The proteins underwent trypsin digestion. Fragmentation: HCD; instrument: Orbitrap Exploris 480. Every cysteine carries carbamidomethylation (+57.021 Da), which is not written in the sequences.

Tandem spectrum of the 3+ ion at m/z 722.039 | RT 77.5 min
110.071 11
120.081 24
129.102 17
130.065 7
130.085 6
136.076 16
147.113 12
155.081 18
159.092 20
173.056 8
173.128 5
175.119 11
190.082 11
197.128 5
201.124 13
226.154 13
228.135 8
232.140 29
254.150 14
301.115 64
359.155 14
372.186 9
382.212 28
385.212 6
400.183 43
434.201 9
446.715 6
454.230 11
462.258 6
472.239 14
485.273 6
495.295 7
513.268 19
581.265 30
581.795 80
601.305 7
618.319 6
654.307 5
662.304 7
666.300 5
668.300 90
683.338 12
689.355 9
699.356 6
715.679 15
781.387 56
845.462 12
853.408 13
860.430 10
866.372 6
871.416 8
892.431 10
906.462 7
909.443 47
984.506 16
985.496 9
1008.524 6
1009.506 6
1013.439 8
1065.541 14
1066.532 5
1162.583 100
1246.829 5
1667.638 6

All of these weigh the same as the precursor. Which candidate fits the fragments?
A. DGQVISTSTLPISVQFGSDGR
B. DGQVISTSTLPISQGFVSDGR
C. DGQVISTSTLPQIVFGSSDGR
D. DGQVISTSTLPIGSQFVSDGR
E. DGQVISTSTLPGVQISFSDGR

Result: E, DGQVISTSTLPGVQISFSDGR. b and y ion matches: 10 for A, 10 for B, 10 for C, 10 for D and 15 for E.

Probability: 99%
Marked peaks:
120.081 → imm F
155.081 → int PG
173.056 → b(2)
173.128 → int IS-CO
175.119 → y(1)
201.124 → int IS
228.135 → int QV
232.140 → y(2)
254.150 → int PGV
301.115 → b(3)
372.186 → a(4)
382.212 → int PGVQ
400.183 → b(4)
434.201 → y(4)
446.715 → y(8)-NH3 2+
485.273 → a(5)
495.295 → int PGVQI
513.268 → b(5)
581.265 → y(5)
581.795 → y(11) 2+
668.300 → y(6)
683.338 → b(7)-H2O
781.387 → y(7)
871.416 → b(9)-H2O
892.431 → y(8)-NH3
909.443 → y(8)
984.506 → b(10)-H2O
985.496 → b(10)-NH3
1008.524 → y(9)
1065.541 → y(10)
1162.583 → y(11)